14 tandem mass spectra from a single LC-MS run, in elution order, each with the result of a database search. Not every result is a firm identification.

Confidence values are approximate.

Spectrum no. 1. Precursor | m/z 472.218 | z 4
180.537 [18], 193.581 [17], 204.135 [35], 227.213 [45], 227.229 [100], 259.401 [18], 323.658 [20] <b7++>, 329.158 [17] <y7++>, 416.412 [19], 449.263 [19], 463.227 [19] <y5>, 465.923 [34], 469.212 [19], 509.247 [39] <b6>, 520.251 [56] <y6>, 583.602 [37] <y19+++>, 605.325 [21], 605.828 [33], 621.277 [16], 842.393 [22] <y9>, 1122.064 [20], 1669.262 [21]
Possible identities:
  HGSGLGHSSSHGQHGSGSGR (confidence 90%)
Calculated mass: 1884.8324 Da
Bonds covered: 7 of 19
Organism: Homo sapiens
Order not shown by the fragments: G2-G6, S8-H11, G12-Q13, S16-R20

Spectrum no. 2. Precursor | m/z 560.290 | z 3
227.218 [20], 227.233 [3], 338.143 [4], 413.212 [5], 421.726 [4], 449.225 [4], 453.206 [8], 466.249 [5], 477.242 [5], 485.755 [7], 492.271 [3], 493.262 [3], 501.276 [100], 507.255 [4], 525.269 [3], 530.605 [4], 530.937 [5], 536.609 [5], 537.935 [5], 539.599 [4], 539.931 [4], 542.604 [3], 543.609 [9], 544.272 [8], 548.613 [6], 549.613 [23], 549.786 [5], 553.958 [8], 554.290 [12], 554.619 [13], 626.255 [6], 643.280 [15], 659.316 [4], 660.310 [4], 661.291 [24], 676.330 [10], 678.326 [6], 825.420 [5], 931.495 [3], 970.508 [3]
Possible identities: no reliable match

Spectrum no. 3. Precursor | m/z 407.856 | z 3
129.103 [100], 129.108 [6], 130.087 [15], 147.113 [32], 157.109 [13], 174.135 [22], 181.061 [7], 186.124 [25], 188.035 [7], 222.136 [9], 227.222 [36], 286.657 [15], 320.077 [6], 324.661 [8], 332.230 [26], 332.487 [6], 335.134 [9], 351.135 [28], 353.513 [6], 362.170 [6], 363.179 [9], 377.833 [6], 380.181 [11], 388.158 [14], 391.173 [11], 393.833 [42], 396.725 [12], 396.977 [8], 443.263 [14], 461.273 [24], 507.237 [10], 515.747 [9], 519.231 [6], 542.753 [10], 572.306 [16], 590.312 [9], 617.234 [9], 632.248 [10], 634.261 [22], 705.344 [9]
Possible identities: unidentified

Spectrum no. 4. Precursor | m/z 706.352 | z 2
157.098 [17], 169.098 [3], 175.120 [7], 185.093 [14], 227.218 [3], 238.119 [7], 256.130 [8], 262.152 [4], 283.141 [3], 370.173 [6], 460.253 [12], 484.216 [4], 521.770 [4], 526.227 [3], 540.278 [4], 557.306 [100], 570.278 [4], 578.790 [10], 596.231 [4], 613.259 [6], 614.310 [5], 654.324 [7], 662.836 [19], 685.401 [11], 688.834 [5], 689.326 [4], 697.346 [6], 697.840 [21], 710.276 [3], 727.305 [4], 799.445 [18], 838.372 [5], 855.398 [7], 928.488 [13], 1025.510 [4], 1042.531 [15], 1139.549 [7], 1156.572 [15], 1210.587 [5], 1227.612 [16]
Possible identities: none found

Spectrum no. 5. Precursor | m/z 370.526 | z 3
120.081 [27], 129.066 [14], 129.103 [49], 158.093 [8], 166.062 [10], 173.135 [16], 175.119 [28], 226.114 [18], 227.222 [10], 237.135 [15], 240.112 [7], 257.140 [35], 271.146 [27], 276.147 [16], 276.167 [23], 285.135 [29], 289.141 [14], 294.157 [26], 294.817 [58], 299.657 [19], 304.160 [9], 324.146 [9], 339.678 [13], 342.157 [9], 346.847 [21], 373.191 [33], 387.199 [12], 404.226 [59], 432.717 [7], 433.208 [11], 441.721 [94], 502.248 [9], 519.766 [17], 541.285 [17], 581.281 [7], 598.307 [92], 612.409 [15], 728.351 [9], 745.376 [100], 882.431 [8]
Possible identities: unidentified

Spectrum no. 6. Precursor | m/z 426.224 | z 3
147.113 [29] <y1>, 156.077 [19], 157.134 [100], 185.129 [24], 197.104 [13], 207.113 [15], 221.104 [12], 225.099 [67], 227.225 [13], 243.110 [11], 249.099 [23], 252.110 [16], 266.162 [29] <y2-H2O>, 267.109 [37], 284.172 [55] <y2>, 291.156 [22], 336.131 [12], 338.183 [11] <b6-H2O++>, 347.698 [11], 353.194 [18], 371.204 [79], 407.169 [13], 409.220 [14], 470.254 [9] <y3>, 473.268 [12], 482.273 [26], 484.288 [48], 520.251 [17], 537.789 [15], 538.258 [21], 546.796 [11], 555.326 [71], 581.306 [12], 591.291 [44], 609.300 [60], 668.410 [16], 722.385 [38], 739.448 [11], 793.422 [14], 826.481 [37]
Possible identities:
  INHSQLNWHK (confidence 45%)
Another precursor seems to contribute: ALEHSALAISHK/3 at m/z 426.24, with b2 (185.129) | y3 (371.204) | y4 (484.288) | b5 (538.258) | y5 (555.326) | b6 (609.300) | y6 (668.410) | b7 (722.385) | y7 (739.448) | b8 (793.422) | y8 (826.481)

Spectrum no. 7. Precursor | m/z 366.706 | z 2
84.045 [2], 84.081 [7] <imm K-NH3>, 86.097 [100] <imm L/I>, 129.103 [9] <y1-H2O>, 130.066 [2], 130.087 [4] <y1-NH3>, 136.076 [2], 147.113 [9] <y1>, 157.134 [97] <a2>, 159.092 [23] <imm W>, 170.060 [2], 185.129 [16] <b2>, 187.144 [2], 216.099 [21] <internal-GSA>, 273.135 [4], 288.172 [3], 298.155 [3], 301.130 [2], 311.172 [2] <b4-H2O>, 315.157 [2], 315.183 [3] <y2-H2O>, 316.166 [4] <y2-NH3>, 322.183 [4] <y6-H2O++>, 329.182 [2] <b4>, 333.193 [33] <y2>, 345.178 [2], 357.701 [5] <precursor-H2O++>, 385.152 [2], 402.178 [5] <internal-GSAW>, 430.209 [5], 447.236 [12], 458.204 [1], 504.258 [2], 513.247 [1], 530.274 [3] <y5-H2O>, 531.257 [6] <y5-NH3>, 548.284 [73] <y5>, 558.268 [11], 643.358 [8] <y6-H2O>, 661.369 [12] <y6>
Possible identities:
  ALGSAWK (confidence 45%)
  ALGSWAK (confidence 20%)
These differ by one swap of neighbours.

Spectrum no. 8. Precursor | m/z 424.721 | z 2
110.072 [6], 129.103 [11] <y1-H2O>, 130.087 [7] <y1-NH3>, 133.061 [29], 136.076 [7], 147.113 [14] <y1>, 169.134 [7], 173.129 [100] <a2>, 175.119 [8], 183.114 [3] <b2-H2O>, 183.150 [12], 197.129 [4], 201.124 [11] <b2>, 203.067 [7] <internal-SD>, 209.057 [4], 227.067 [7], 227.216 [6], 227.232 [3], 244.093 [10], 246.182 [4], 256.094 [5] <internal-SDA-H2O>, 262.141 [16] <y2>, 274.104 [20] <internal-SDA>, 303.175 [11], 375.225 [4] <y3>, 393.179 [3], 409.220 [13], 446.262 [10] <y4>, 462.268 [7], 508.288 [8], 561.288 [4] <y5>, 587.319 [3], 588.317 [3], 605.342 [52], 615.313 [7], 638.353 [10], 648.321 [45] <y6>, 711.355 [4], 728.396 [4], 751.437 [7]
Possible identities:
  SLSDALDK (confidence 95%)
Calculated mass: 847.4287 Da
Bonds covered: 6 of 7
Organism: Danio rerio
Order not shown by the fragments: S1-L2

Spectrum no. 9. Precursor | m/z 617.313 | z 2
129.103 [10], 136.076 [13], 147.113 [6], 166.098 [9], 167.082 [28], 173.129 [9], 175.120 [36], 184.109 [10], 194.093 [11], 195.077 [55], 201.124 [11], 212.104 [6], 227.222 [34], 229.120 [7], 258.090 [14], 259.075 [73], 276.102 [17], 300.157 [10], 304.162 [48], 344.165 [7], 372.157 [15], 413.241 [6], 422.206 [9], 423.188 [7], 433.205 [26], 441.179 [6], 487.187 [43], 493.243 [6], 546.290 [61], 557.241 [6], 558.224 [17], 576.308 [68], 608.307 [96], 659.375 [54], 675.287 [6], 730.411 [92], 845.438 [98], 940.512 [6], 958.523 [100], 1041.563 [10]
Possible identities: unidentified

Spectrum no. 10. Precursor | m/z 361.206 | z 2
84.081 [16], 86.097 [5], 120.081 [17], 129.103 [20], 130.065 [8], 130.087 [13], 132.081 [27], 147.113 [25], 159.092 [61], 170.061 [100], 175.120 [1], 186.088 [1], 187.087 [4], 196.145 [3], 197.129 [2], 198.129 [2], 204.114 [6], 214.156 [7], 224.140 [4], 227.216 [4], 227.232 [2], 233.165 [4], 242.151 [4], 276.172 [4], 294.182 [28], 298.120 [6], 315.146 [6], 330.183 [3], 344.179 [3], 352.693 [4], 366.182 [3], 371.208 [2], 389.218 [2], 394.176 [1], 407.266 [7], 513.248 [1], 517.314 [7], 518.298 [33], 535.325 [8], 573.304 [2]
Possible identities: none found

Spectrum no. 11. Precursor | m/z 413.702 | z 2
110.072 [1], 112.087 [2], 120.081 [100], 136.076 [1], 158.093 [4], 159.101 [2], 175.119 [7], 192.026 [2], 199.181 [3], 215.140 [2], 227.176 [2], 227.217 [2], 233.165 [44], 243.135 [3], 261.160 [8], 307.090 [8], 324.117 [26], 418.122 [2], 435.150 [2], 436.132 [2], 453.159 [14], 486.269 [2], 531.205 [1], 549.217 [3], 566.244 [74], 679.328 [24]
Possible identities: no reliable match

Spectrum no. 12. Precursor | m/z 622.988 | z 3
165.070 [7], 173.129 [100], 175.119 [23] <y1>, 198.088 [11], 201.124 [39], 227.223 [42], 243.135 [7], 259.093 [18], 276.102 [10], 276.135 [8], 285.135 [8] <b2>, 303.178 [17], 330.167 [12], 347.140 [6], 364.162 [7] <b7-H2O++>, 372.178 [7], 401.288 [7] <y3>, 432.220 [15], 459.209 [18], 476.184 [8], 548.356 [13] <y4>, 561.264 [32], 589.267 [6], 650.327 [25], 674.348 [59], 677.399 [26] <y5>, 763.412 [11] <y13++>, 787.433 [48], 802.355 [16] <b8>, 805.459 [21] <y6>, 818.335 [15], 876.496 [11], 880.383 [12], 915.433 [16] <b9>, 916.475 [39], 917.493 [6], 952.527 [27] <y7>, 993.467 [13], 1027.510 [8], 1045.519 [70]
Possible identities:
  FHGSSQTGLFQEFLLR (confidence 99%)
Calculated mass: 1865.9424 Da
Bonds covered: 9 of 15
Organism: Danio rerio
Order not shown by the fragments: F1-H2, S4-G8

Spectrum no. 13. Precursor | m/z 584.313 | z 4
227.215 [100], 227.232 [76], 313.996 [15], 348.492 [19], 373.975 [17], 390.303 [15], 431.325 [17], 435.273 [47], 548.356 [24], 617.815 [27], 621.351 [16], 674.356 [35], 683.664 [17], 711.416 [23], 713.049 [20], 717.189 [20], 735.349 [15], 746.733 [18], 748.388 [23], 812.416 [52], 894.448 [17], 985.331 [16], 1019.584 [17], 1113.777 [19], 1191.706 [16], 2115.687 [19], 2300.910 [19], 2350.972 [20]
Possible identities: none found

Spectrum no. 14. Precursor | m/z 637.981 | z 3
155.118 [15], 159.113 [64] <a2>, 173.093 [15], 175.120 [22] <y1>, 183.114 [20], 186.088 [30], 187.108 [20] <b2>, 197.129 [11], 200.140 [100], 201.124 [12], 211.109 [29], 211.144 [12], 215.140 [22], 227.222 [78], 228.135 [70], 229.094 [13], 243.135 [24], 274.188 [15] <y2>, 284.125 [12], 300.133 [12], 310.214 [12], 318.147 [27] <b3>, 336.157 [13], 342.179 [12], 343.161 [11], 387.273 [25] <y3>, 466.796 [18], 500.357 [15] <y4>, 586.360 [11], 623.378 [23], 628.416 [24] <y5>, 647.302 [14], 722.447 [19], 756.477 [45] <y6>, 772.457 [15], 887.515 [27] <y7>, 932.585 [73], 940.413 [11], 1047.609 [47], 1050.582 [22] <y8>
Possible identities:
  SVMGETEQYMQQLLVR (confidence 99%)
Calculated mass: 1910.9230 Da
Bonds covered: 10 of 15
Organism: Danio rerio
Order not shown by the fragments: S1-V2, G4-Q8
Another precursor seems to contribute: NLDPLVYLLSK/2 at m/z 637.87, with b2 (228.135) | b3 (343.161) | y5 (623.378) | y6 (722.447) | y8 (932.585) | y9 (1047.609)

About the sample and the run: Organism: Danio rerio. Proteins were cut into peptides with trypsin. Fragmentation mode: HCD.